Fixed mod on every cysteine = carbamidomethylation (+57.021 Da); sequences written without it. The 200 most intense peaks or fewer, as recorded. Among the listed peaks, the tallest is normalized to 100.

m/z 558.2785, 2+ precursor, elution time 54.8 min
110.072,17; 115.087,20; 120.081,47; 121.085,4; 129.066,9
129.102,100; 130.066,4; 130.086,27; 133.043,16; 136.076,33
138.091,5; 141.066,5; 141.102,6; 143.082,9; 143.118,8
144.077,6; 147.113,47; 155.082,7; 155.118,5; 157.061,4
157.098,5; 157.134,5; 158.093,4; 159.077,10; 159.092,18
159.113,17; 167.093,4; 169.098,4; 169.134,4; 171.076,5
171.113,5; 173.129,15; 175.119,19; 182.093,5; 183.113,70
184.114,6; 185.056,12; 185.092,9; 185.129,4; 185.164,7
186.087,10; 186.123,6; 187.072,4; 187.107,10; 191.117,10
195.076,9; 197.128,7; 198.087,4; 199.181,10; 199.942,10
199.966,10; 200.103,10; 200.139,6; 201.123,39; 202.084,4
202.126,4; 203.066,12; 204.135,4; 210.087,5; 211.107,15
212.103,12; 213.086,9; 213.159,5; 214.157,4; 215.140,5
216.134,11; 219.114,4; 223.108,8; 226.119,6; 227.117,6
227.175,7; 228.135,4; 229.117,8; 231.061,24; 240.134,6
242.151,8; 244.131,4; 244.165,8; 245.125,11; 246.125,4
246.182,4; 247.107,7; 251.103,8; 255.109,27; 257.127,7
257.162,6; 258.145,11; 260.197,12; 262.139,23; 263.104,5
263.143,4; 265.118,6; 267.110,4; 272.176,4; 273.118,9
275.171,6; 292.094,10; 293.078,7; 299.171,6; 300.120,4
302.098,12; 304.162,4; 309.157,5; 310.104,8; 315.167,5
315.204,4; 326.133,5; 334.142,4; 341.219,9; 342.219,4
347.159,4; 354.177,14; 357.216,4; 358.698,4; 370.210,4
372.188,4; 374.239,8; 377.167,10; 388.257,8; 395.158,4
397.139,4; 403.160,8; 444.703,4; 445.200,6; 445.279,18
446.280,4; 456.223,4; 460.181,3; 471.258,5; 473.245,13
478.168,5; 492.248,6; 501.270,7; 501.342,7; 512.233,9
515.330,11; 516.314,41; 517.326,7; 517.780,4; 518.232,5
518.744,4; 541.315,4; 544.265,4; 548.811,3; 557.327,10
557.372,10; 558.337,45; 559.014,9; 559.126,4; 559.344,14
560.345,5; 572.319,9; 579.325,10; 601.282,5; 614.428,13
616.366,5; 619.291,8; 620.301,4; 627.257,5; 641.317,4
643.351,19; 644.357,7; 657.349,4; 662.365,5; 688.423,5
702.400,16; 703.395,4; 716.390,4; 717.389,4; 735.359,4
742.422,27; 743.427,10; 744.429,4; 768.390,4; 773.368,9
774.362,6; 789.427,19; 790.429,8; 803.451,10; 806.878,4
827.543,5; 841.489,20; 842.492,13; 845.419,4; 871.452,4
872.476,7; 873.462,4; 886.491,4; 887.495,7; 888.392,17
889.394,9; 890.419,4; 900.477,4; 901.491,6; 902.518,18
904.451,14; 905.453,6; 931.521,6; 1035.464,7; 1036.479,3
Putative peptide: NPDSWAANLK
Match probability: 99%
Modifications: none
Calculated mass: 1114.5407 Da
Precursor error: +1.5 ppm
Backbone bonds with an ion: 8 of 9
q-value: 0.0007
Protein match: Transferrin-like domain-containing protein (GEV33_008718, A0A8J6LC27)
Position in protein: 894-903
Precursor neutral mass: 1114.542 Da
Residues the ladder does not order: N1-P2
Fragment ions: {"129.102": "y1-H2O", "147.113": "y1", "516.314": "y5", "130.086": "y1-NH3", "789.427": "y7", "159.092": "imm(W)", "445.279": "y4", "702.400": "y6", "904.451": "y8", "212.103": "b2", "260.197": "y2", "195.076": "b2-NH3", "790.429": "y7 13C", "310.104": "b3-NH3", "374.239": "y3", "905.453": "y8 13C", "492.248": "y9-H2O^2+", "397.139": "b4-NH3", "357.216": "y3-NH3", "446.280": "y4 13C"}

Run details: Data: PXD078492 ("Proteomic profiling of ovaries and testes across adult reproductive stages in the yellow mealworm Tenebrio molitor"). This sample is of Tenebrio molitor origin. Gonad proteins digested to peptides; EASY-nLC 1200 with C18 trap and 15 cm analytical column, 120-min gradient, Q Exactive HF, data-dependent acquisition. Protease: trypsin. Instrument used: Q Exactive HF. Fragmentation used: HCD.